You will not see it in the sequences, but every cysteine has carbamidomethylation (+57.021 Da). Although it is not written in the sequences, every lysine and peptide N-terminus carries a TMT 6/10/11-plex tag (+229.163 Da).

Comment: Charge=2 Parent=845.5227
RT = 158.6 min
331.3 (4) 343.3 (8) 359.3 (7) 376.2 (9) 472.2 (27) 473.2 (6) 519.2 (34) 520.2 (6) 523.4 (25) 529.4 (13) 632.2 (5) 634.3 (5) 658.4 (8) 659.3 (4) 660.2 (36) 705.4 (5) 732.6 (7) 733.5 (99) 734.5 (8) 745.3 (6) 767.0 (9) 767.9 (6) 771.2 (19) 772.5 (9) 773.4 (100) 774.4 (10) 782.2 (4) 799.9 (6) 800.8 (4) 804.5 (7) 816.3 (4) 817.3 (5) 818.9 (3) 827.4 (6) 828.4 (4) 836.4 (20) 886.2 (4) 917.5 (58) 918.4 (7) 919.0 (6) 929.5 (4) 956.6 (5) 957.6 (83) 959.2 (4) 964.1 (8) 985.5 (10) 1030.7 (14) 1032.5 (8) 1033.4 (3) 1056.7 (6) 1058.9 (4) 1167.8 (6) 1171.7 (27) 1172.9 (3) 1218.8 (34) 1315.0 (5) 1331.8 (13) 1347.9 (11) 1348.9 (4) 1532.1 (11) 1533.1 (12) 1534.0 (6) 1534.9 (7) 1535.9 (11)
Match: LEGMIALPIFK (confidence 99%)
Backbone bonds with an ion: 8 of 10
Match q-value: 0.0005
Protein: Versican core protein (PAPYR_8895, A0ABQ8UFD5)
Species: Paratrimastix pyriformis
Measured neutral mass: 1689.031 Da
Interpreted peaks: 343.3 is b(1), 359.3 is y(1)-NH3, 376.2 is y(1), 472.2 is b(2), 473.2 is b(2) isotope, 523.4 is y(2), 529.4 is b(3), 632.2 is a(4), 660.2 is b(4), 733.5 is y(4), 734.5 is y(4) isotope, 773.4 is b(5), 774.4 is b(5) isotope, 836.4 is prec-H2O 2+, 917.5 is y(6), 918.4 is y(6) isotope, 957.6 is b(7), 1030.7 is y(7), 1167.8 is b(9), 1218.8 is y(9), 1347.9 is y(10), 1348.9 is y(10) isotope

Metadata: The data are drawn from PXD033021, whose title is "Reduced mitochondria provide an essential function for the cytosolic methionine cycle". Organism: Paratrimastix pyriformis. Experimental condition: material: cells; tmt channels: differential centrifugation subcellular fractions (LOPIT). Cleaved with trypsin. The peptide ions were fragmented by CID; the mass spectrometer was Orbitrap Fusion. Fragment masses are of low resolution, good to about 0.5 m/z.